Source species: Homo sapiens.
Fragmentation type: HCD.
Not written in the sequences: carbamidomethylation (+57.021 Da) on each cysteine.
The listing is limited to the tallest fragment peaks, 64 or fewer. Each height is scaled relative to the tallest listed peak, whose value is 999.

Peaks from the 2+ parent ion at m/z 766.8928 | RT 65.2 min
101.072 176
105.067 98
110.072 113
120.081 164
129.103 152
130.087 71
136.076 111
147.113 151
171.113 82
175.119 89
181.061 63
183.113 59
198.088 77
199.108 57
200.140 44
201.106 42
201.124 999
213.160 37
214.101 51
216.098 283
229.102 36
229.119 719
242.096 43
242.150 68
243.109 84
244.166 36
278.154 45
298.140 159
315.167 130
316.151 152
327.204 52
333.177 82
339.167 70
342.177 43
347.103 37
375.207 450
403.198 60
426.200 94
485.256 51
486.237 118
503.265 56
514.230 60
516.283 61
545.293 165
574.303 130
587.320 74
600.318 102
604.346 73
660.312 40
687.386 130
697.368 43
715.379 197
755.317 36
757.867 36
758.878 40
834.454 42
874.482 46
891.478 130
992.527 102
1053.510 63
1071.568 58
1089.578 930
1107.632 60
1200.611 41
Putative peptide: DLSQPTGFLAQPMK
P(correct): 99%
Alternative assignments: none found
Mods: none
Elemental formula: C68H109N17O21S
Error: +0.4 ppm
Organism: Homo sapiens
Measured neutral mass: 1531.771 Da
Order not fixed by the main ion series: D1-L2
Matched peaks: 201.124 -> a2, 1089.578 -> y10, 229.119 -> b2, 375.207 -> y3, 216.098 -> int(SQ), 101.072 -> imm. Q, 545.293 -> y10^2+, 120.081 -> imm. F, 298.140 -> b3-H2O, 129.103 -> y1-H2O, 316.151 -> b3, 147.113 -> y1, 574.303 -> y5, 687.386 -> y6, 891.478 -> y8, 486.237 -> y4-NH3, 992.527 -> y9, 600.318 -> y11-H2O^2+, 426.200 -> b4-H2O, 171.113 -> int(PT-CO), 198.088 -> int(SQ-H2O), 587.320 -> int(PTGFLA), 130.087 -> y1-NH3, 516.283 -> int(PTGFL), 403.198 -> int(PTGF), 1071.568 -> y10-H2O, 199.108 -> int(PT), 503.265 -> y4, 485.256 -> y4-H2O, 278.154 -> y2, 201.106 -> int(PM-CO), 834.454 -> y7, 1200.611 -> y11-NH3, 229.102 -> int(PM)